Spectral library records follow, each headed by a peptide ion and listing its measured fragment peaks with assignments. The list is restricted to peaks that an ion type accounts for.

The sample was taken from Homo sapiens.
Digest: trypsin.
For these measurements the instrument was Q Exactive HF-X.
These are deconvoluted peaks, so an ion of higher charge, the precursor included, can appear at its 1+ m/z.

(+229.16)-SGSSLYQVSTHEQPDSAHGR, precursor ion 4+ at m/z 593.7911
101.0709 88 imm Q
110.0712 284 imm H
136.0757 999 imm Y
175.1190 218 y1
230.1700 519 cleaved tag
232.1404 81 y2
266.1249 65 internal-AHG
369.1993 89 y3
461.2556 157 b3
520.2933 152 a4
527.2684 321 y5
530.2774 213 b4-18
548.2878 744 b4
633.3769 243 a5
661.3720 629 b5
739.3481 485 y7
824.4361 161 b6
867.4077 154 y8
996.4499 218 y9
1133.5093 236 y10
1321.5901 117 y12
1420.6569 86 y13
1530.6984 132 y14-18
Probability: 99%

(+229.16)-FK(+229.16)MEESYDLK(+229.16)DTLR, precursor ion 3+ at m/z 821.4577
136.0757 27 imm Y
158.0922 15 y1-17
175.1189 159 y1
230.1702 146 cleaved tag
288.2031 19 y2
377.2385 22 b1
389.2505 205 y3
504.2777 17 y4
586.3768 17 internal-DLK(+229.16)
734.4986 24 b2
865.5392 18 b3
966.5865 16 a4
974.6210 215 y6
994.5826 50 b4
1089.6492 20 y7
1095.6294 20 a5
1123.6199 70 b5
1182.6655 21 a6
1210.6562 25 b6
1252.7094 17 y8
1339.7422 52 y9
1468.7863 35 y10
1488.7449 137 b8
1728.8683 22 y12
1959.0878 21 b10
2074.1165 180 b11
2086.1240 26 y13
2175.1638 33 b12
2288.2485 16 b13
2462.3601 999 precursor
Probability: 99%